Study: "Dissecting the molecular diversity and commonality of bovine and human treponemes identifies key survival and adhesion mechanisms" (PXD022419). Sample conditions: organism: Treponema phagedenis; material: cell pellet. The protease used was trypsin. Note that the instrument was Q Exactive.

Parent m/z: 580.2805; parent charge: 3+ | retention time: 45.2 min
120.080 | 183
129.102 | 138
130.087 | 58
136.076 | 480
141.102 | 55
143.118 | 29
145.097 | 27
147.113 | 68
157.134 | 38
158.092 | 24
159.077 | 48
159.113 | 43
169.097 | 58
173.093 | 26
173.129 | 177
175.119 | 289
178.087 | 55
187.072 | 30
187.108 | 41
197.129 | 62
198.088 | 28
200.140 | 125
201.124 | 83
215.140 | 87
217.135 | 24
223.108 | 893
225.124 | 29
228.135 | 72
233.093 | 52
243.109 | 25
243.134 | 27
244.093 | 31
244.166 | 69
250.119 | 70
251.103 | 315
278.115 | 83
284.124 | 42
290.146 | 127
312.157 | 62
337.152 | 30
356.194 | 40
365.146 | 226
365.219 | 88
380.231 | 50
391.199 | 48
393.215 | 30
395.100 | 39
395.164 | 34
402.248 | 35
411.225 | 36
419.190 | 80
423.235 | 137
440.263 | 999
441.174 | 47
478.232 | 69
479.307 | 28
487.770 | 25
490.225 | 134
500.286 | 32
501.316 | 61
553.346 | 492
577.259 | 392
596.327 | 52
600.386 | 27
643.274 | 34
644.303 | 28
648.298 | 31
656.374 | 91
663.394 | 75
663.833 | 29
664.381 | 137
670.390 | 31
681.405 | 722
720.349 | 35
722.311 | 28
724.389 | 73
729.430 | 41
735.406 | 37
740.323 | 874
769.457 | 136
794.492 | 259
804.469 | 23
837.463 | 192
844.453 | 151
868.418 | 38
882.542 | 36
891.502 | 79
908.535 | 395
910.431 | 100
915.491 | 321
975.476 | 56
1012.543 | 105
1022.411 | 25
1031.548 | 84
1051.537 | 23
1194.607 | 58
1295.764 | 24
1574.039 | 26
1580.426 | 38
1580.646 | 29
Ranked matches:
- ELSVQSANGIYSAEDR | 99%
Molecular formula: C72H115N21O29
Mass error: +1.6 ppm
Bond coverage: 8 of 15
Peak annotations:
136.076: imm Y
158.092: y1-NH3
175.119: y1
215.140: a2
225.124: b2-H2O
243.109: int(ANG)
243.134: b2
290.146: y2
312.157: b3-H2O
356.194: int(ANGI)
411.225: b4-H2O
419.190: y3
490.225: y4
577.259: y5
722.311: y6-H2O
740.323: y6
868.418: b9-H2O
910.431: y8
Further peaks fit a co-eluting peptide: SYNIQLPPAR (2+), giving b2 251.103, b3 365.146, y4 440.263, b4 478.232, y5 553.346, y6 681.405, y7 794.492, y8 908.535